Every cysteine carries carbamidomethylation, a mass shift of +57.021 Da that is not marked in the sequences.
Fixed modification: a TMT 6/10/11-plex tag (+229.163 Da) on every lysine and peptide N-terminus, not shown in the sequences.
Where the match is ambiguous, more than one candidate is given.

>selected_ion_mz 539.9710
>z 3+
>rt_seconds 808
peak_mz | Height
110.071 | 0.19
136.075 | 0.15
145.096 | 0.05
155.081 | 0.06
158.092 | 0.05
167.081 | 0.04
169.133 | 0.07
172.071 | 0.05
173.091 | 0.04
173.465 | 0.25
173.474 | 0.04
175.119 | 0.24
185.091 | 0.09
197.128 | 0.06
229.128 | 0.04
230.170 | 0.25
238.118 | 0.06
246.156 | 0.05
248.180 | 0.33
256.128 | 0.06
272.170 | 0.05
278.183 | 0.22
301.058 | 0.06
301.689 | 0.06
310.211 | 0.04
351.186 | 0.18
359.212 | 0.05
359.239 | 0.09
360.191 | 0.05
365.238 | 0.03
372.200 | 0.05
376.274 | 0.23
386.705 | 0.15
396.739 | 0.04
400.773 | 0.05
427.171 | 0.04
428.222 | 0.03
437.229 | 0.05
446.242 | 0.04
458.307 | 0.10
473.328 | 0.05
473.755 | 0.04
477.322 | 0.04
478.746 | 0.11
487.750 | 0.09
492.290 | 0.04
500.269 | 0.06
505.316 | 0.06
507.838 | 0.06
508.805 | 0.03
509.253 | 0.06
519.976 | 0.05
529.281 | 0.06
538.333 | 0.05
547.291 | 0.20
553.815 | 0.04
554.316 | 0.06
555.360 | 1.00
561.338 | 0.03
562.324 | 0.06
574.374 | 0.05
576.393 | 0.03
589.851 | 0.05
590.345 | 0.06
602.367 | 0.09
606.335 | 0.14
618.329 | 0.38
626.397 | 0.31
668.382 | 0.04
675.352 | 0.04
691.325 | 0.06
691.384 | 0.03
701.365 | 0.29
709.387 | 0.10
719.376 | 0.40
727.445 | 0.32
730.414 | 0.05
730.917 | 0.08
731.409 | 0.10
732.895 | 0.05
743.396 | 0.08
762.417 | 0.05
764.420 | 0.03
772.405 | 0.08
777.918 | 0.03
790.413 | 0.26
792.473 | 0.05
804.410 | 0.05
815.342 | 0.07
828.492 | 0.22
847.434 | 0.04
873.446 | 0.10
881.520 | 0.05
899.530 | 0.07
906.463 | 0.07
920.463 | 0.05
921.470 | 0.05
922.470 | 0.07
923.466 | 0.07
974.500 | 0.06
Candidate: ESTATATTAPVIAR
Probability correct: 99%
Close rivals: none
Modified residues: only the fixed ones; Chemical formula: C66[13C]4H121N18[15N]O24; Mass error: -1.5 ppm; Matched intensity: 53%; Backbone bonds with an ion: 13 of 13; From protein: cyclin-dependent kinase (CTHT_0071000, G0SFI9); Species: Chaetomium thermophilum
Ions assigned: 145.096 (int. TA-CO), 155.081 (int. TA-H2O), 158.092 (y1-NH3), 169.133 (int. PV-CO), 173.091 (int. TA), 175.119 (y1), 197.128 (int. PV), 229.128 (y2-NH3), 230.170 (cleaved tag), 246.156 (y2), 278.183 (y5²⁺), 310.211 (int. PVI), 359.212 (b1), 359.239 (y3), 446.242 (b2), 458.307 (y4), 529.281 (b3-H2O), 538.333 (y5-NH3), 547.291 (b3), 555.360 (y5), 618.329 (b4), 626.397 (y6), 691.384 (a5), 701.365 (b5-H2O), 719.376 (b5), 727.445 (y7), 762.417 (a6), 772.405 (b6-H2O), 790.413 (b6), 828.492 (y8), 873.446 (b7-H2O), 881.520 (y9-H2O), 899.530 (y9), 974.500 (b8-H2O)

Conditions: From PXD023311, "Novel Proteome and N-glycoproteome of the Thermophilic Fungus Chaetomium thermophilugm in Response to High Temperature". The sample was prepared from Thermochaetoides thermophila. Conditions of this sample: strain: CGMCC 3.17990; material: mycelium; medium: CCM medium; time: 3 days growth; temperature: 30, 50 and 55 °C mixed in one TMT set; fraction: 16. Proteolytic enzyme: trypsin. Instrument used: Q Exactive Plus. Fragmentation used: HCD.